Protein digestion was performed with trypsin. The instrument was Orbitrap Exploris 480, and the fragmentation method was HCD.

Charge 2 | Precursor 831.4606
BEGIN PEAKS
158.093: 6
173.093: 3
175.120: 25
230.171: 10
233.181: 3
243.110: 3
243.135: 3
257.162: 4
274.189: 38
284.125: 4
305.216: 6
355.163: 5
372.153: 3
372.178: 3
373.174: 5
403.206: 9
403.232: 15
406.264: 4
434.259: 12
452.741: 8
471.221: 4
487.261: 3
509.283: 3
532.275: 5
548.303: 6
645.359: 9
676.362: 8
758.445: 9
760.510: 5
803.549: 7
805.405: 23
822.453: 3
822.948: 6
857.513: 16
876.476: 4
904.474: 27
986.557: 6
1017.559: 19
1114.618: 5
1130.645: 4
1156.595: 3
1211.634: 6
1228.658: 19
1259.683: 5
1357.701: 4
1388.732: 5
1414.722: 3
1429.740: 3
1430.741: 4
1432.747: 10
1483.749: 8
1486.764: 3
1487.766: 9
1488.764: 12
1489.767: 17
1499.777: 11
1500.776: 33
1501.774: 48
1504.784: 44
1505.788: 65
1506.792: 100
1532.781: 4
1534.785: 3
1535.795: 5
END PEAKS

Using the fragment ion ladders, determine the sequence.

The 2+ precursor at m/z 831.4606 corresponds to a neutral mass of 1660.907 Da.

The y ladder begins at 19.018 (water plus a proton) and is read from the C-terminus:
y1 175.120: +156.102 = R
y2 274.189: +99.069 = V
y3 403.232: +129.043 = E
y4 532.275: +129.043 = E
y5 645.359: +113.084 = L/I
y6 758.445: +113.086 = L/I
y7 857.513: +99.068 = V
y8 986.557: +129.044 = E
y9 1114.618: +128.061 = Q
y10 1228.658: +114.040 = N
Remaining mass between the last y ion and MH+: 433.26 = E with the terminal +304.21

b series read N-terminus first; origin at a proton (1.007):
b1 434.259: +433.252 = E with the terminal +304.21
b2 548.303: +114.044 = N
b3 676.362: +128.059 = Q
b4 805.405: +129.043 = E
b5 904.474: +99.069 = V
b6 1017.559: +113.085 = L/I
b7 1130.645: +113.086 = L/I
b8 1259.683: +129.038 = E
b9 1388.732: +129.049 = E
Between the last b ion and the whole peptide (MH+ - H2O): 255.17 = a gap that fits R + V (order open)

We match the spectrum to (tmtpro)-ENQEVILEEVR, calculated mass 1660.896 Da. The mass differences alone cannot distinguish L from I.

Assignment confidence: firm
Peak identities:
  158.09 y1-NH3
  175.12 y1
  257.16 y2-NH3
  274.19 y2
  305.22 whole tag
  372.15 internal NQE
  372.18 internal LEE
  403.23 y3
  406.26 a1
  434.26 b1
  471.22 internal NQEV
  532.28 y4
  548.30 b2
  645.36 y5
  676.36 b3
  758.45 y6
  805.41 b4
  822.45 p-H2O++
  822.95 p-NH3++
  857.51 y7
  876.48 a5
  904.47 b5
  986.56 y8
  1017.56 b6
  1114.62 y9
  1130.65 b7
  1211.63 y10-NH3
  1228.66 y10
  1259.68 b8
  1388.73 b9